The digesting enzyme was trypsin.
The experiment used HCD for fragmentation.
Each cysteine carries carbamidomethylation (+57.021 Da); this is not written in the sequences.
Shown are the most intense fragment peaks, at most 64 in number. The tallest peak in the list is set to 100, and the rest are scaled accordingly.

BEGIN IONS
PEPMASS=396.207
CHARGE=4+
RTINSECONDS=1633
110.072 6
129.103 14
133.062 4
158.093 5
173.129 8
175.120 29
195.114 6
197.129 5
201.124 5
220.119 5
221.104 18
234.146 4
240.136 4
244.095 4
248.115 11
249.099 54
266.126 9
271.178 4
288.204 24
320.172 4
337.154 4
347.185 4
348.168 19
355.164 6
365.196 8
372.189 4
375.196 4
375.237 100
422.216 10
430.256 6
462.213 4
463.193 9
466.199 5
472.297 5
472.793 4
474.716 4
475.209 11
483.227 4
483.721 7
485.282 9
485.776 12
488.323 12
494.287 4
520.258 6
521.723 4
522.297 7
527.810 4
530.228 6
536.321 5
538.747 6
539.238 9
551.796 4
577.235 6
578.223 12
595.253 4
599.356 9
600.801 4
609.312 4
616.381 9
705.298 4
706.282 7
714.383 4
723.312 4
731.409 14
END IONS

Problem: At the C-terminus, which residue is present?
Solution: Arginine (R)

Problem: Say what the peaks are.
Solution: 110.072 immonium H, 158.093 y1-NH3, 173.129 int(LS-CO), 175.120 y1, 201.124 int(LS), 244.095 int(DQ), 248.115 b2-H2O, 249.099 b2-NH3, 266.126 b2, 271.178 y2-NH3, 288.204 y2, 347.185 b3-H2O, 348.168 b3-NH3, 365.196 b3, 372.189 int(DQK), 375.237 y3, 430.256 y7++, 462.213 b4-H2O, 463.193 b4-NH3, 474.716 b8-H2O++, 475.209 b8-NH3++, 483.721 b8++, 485.282 y8-H2O++, 485.776 y8-NH3++, 488.323 y4, 494.287 y8++, 538.747 b9-H2O++, 539.238 b9-NH3++, 551.796 y9++, 577.235 b5-H2O, 578.223 b5-NH3, 595.253 b5, 599.356 y5-NH3, 600.801 y10-NH3++, 609.312 y10++, 616.381 y5, 705.298 b6-H2O, 706.282 b6-NH3, 714.383 y6-NH3, 723.312 b6, 731.409 y6

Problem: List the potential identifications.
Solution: QHVN[+0.9840]DQKDQLSLR
Match probability: 99%
Also possible: n/a

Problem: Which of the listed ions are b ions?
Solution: b2, b3, b5, b6 and b8.

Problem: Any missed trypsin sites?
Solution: Missed cleavages: 1; C-terminal to K7.

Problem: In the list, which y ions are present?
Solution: y1, y2, y3, y4, y5, y6, y7, y8, y9 and y10.

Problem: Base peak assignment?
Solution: The peak at m/z 375.237 is the ion y3, which here means the last 3 residues (SLR), charge 1+.